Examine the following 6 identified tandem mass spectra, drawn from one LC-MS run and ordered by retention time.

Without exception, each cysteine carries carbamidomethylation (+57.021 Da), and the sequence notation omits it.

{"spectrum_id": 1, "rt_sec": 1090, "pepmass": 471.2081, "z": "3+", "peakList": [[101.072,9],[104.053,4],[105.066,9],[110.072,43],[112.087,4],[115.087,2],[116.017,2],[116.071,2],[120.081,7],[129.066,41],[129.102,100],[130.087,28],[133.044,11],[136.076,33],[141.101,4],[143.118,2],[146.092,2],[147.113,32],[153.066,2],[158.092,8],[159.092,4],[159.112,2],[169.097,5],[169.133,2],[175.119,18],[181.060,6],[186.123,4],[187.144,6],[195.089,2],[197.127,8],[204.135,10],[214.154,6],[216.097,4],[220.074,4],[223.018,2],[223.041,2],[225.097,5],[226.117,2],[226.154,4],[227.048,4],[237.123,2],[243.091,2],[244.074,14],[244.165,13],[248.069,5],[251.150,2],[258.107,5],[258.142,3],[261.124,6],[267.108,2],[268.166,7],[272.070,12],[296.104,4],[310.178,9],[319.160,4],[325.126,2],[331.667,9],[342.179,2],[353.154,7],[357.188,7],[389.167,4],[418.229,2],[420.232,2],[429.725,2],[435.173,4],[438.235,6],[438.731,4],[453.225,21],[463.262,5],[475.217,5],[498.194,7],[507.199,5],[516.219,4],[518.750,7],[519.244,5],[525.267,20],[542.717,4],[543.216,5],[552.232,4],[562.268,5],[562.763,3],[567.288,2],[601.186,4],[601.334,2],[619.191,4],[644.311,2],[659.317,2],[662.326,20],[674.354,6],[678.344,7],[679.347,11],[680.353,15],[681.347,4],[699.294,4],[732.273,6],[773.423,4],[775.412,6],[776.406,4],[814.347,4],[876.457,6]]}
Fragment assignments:
- 147.113: y1 +K
- 310.178: y2 +Y
- 438.235: y4 +GA
- 525.267: y5 +S
- 662.326: y6 +H
- 331.667: y6++
- 775.412: y7 +L
- 876.457: y8 +T
- 438.731: y8++
- 518.750: y9++ +C
- 562.268: y10++ +S
- 129.102: y1-H2O
- 130.087: y1-NH3
- 644.311: y6-H2O
- 429.725: y8-H2O++
- 272.070: b2-NH3
- 619.191: b5-H2O
- 435.173: b7-H2O++
- 507.199: b9-H2O++
- 542.717: b10-H2O++
- 543.216: b10-NH3++
- 101.072: a1
- 216.097: int SGA
- 353.154: int HSGA
- 110.072: Imm-H
- 133.044: Imm-C(cam)
- 136.076: Imm-Y
Putative IDs:
* QCSCTLHSGAYK (secure)

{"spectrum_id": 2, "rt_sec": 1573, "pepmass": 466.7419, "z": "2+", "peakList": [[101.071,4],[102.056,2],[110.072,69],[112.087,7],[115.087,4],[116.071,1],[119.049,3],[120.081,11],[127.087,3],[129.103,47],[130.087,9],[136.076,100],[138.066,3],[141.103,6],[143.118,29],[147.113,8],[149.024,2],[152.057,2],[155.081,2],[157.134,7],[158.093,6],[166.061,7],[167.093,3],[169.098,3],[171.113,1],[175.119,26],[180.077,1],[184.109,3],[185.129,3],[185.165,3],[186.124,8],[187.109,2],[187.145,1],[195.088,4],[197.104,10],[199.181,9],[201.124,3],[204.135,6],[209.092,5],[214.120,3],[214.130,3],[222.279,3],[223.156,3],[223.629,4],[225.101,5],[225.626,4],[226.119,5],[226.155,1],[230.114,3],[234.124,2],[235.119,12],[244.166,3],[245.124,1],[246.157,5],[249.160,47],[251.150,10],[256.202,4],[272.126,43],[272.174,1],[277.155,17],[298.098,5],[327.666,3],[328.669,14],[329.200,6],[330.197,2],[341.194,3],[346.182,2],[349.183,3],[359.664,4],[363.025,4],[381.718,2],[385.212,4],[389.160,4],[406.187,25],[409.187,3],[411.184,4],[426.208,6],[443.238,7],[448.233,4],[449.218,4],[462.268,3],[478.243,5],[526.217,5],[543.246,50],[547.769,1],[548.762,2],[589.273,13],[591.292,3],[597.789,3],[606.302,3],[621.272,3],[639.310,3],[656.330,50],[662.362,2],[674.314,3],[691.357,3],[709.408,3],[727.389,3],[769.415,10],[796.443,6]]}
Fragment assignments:
- 175.119: y1 +R
- 246.157: y2 +A
- 406.187: y3 +C
- 543.246: y4 +H
- 272.126: y4++
- 656.330: y5 +L
- 328.669: y5++
- 769.415: y6 +L
- 385.212: y6++
- 277.155: b2 +YL
- 158.093: y1-NH3
- 389.160: y3-NH3
- 526.217: y4-NH3
- 639.310: y5-NH3
- 249.160: a2
- 223.156: int LH-CO
- 251.150: int LH
- 298.098: int HC
- 411.184: int LHC
- 110.072: Imm-H
- 112.087: Imm-R-NH3
- 136.076: Imm-Y
Putative IDs:
* YLLHCAR (secure)

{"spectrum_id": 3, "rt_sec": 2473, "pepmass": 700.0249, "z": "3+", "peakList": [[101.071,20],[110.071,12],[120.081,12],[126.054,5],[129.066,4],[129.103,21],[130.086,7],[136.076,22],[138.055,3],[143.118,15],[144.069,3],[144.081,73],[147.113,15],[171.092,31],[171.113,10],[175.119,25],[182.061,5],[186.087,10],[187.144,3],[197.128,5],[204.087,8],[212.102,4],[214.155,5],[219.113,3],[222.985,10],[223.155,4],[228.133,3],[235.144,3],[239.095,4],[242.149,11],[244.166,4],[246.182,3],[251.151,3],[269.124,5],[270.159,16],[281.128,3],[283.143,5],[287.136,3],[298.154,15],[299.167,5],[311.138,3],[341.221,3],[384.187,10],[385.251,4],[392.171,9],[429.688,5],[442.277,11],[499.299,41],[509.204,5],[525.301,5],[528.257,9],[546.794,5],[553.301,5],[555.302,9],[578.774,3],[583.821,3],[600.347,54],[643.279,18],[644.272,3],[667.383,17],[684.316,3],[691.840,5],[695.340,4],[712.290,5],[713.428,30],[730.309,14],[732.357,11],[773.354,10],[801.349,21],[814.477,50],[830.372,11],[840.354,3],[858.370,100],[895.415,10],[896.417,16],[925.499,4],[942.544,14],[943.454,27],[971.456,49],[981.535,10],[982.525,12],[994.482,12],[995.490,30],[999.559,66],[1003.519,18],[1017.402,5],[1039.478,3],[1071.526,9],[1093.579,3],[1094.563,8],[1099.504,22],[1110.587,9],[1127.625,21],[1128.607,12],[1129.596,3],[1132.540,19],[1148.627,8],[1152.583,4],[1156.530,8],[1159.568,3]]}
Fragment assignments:
- 175.119: y1 +R
- 385.251: y3 +PI
- 442.277: y4 +G
- 499.299: y5 +G
- 600.347: y6 +T
- 713.428: y7 +L
- 814.477: y8 +T
- 942.544: y9 +Q
- 999.559: y10 +G
- 1127.625: y11 +Q
- 528.257: b6
- 643.279: b7 +D
- 730.309: b8 +S
- 801.349: b9 +A
- 858.370: b10 +G
- 429.688: b10++
- 971.456: b11 +L
- 1099.504: b12 +Q
- 1156.530: b13 +G
- 578.774: b13++
- 925.499: y9-NH3
- 981.535: y10-H2O
- 982.525: y10-NH3
- 1110.587: y11-NH3
- 555.302: y11-H2O++
- 392.171: b9-H2O++
- 840.354: b10-H2O
- 684.316: b15-H2O++
- 773.354: a9
- 830.372: a10
- 943.454: a11
- 129.066: int GA
- 143.118: int GL-CO
- 171.113: int GL
- 186.087: int QG
- 212.102: int GGP
- 214.155: int LQ-CO
- 242.149: int LQ
- 269.124: int GQT-H2O
- 287.136: int GQT
- 101.071: Imm-Q
Putative IDs:
* RGAGGEDSAGLQGQTLTGGPIR (secure)

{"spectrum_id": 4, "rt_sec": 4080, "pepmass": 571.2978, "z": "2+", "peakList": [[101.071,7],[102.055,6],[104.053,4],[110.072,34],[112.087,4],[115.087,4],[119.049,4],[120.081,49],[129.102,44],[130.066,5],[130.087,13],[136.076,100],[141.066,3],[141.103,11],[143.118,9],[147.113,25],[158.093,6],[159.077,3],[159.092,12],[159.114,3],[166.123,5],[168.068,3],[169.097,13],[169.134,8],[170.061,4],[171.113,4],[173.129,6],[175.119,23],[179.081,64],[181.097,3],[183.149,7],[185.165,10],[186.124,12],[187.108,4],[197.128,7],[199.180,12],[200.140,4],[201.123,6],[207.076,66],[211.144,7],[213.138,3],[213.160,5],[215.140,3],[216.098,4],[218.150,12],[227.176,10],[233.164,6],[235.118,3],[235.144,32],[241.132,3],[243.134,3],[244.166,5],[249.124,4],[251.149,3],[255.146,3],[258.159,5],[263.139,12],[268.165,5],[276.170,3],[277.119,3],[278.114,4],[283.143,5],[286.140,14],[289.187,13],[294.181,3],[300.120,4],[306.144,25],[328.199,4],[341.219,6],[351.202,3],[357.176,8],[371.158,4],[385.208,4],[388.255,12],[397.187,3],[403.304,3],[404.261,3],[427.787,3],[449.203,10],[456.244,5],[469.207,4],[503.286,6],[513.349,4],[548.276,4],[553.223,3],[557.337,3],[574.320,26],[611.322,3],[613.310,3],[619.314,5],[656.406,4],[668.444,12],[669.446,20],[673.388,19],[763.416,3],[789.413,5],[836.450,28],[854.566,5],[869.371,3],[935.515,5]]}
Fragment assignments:
- 147.113: y1 +K
- 218.150: y2 +A
- 289.187: y3 +A
- 388.255: y4 +V
- 503.286: y5 +D
- 574.320: y6 +A
- 673.388: y7 +V
- 836.450: y8 +Y
- 935.515: y9 +V
- 207.076: b1 +[Carbamyl]-Y
- 306.144: b2 +V
- 469.207: b3 +Y
- 129.102: y1-H2O
- 130.087: y1-NH3
- 200.140: y2-H2O
- 201.123: y2-NH3
- 179.081: a1
- 143.118: int VA-CO
- 171.113: int VA
- 235.144: int VY-CO
- 263.139: int VY
- 286.140: int VAD
- 357.176: int ADVA
- 385.208: int VADV
- 449.203: int YVAD
- 136.076: Imm-Y
Putative IDs:
* [Carbamyl]-YVYVADVAAK (secure)

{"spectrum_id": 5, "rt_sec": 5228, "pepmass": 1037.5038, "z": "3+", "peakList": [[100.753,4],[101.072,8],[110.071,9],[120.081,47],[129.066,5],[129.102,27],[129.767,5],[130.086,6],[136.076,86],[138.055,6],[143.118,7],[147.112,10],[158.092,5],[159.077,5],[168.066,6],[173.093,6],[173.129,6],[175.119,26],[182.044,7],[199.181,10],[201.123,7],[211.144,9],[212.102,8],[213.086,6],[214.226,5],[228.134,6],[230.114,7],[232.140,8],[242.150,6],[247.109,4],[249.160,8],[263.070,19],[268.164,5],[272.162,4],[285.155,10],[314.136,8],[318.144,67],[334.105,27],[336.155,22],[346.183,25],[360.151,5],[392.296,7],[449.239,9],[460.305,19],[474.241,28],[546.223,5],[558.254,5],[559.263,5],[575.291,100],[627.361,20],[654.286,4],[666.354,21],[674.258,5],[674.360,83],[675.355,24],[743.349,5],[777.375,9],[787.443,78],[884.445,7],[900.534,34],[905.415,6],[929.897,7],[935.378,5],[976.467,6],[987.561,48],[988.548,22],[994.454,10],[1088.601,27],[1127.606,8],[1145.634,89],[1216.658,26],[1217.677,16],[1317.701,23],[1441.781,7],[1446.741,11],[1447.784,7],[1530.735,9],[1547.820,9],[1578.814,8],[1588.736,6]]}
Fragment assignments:
- 175.119: y1 +R
- 232.140: y2 +G
- 346.183: y3 +N
- 474.241: y4 +Q
- 575.291: y5 +T
- 674.360: y6 +V
- 787.443: y7 +L
- 900.534: y8 +L
- 987.561: y9 +S
- 1088.601: y10 +T
- 1145.634: y11 +G
- 1216.658: y12 +A
- 1317.701: y13 +T
- 1446.741: y14 +E
- 1547.820: y15 +T
- 173.093: b2 +AT
- 336.155: b3 +Y
- 449.239: b4 +I
- 994.454: b9
- 158.092: y1-NH3
- 558.254: y5-NH3
- 1127.606: y11-H2O
- 318.144: b3-H2O
- 976.467: b9-H2O
- 129.066: int AG
- 159.077: int GT
- 173.129: int SL-CO
- 201.123: int SL
- 212.102: int TQ-H2O
- 230.114: int TQ
- 272.162: int IGT
- 360.151: int GTSN
- 101.072: Imm-Q
- 120.081: Imm-F
- 136.076: Imm-Y
Putative IDs:
* ATYIGTSNWSGNYFTETAGTSLLVTQNGR selected as M+1 (probable)

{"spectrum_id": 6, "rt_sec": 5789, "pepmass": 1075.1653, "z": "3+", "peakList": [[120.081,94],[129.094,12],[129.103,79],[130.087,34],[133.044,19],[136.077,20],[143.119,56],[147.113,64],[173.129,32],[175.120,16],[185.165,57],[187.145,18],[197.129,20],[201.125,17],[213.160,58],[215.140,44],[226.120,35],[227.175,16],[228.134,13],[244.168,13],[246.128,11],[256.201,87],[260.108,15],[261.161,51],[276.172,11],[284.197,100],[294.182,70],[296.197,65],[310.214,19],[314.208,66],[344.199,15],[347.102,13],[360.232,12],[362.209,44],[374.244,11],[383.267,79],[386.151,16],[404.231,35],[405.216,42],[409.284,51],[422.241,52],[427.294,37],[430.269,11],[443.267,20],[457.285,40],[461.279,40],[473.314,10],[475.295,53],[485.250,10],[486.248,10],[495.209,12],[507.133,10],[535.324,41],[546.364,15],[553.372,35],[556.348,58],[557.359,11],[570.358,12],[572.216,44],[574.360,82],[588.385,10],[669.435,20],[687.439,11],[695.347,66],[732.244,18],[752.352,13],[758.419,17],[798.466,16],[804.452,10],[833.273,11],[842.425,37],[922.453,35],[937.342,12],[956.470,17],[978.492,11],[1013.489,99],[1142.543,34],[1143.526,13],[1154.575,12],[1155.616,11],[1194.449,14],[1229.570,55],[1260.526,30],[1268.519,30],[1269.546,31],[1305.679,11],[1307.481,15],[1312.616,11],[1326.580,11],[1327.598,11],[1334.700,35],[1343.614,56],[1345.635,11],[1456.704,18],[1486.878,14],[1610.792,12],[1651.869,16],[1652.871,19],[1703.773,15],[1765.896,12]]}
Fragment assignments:
- 147.113: y1 +K
- 294.182: y2 +F
- 422.241: y3 +Q
- 535.324: y4 +I
- 695.347: y5 +C
- 842.425: y6 +F
- 956.470: y7 +N
- 1013.489: y8 +G
- 1142.543: y9 +E
- 1229.570: y10 +S
- 1343.614: y11 +N
- 1456.704: y12 +L
- 1703.773: y14 +SC
- 1268.519: y21++
- 213.160: b2 +VI
- 314.208: b3 +T
- 427.294: b4 +L
- 574.360: b5 +F
- 687.439: b6 +L
- 129.103: y1-H2O
- 130.087: y1-NH3
- 276.172: y2-H2O
- 404.231: y3-H2O
- 405.216: y3-NH3
- 1326.580: y11-NH3
- 296.197: b3-H2O
- 409.284: b4-H2O
- 556.348: b5-H2O
- 669.435: b6-H2O
- 185.165: a2
- 546.364: a5
- 187.145: int IT-CO
- 197.129: int IT-H2O
- 215.140: int IT
- 226.120: int PQ
- 228.134: int LN
- 261.161: int LF
- 344.199: int TLF-H2O
- 347.102: int CGE
- 362.209: int TLF
- 374.244: int LFL
- 386.151: int PQC
- 475.295: int ITLF
- 507.133: int CGEC
- 572.216: int PQCGE
- 732.244: int PQCGEC
- 120.081: Imm-F
- 133.044: Imm-C(cam)
Putative IDs:
* VITLFLPQCGECTSCLNSEGNFCIQFK selected as M+1 (probable)

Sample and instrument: The sample was prepared from Homo sapiens. The sample: material: liver tissue; method: LC-MS/MS, Q Exactive HF. Protease for the digest: trypsin. These are HCD spectra.